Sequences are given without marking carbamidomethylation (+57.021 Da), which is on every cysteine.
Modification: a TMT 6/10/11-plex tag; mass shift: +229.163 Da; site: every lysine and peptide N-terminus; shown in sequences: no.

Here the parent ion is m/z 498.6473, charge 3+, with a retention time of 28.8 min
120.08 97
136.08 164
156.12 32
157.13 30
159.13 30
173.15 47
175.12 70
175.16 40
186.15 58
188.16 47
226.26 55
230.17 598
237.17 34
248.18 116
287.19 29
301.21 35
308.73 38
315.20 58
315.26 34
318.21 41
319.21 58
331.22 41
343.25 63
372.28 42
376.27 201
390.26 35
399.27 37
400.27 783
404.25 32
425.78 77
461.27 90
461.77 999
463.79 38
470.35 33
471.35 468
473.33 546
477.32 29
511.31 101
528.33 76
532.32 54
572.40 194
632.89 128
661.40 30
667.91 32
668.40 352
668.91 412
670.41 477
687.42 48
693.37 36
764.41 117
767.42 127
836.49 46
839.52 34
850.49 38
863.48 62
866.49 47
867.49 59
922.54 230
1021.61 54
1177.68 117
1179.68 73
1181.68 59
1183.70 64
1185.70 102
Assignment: GKYDVPK
Conf.: 99%
PTMs: only the fixed ones; Chemical formula: C61[13C]12H119N12[15N]3O17; Calculated monoisotopic mass: 1492.9222 Da; Mass error: -1.4 ppm; Backbone bonds with an ion: 6 of 6; Protein: Maternal embryonic leucine zipper kinase (MELK, Q14680); Protein's organism: Homo sapiens
Ion assignments: y1 +K 376.27, y2 +P 473.33, y2 2+ 237.17, y3 +V 572.40, y4 +D 687.42, y5 +Y 850.49, b1 +G 287.19, b4 +KYD 922.54, b4 2+ 461.77, b5 +V 1021.61, b5 2+ 511.31, imm Y 136.08, tag ion 230.17

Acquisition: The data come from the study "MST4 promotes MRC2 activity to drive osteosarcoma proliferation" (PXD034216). Origin (species): Homo sapiens. Protease for the digest: trypsin. Fragmentation: HCD; instrument: Orbitrap Fusion.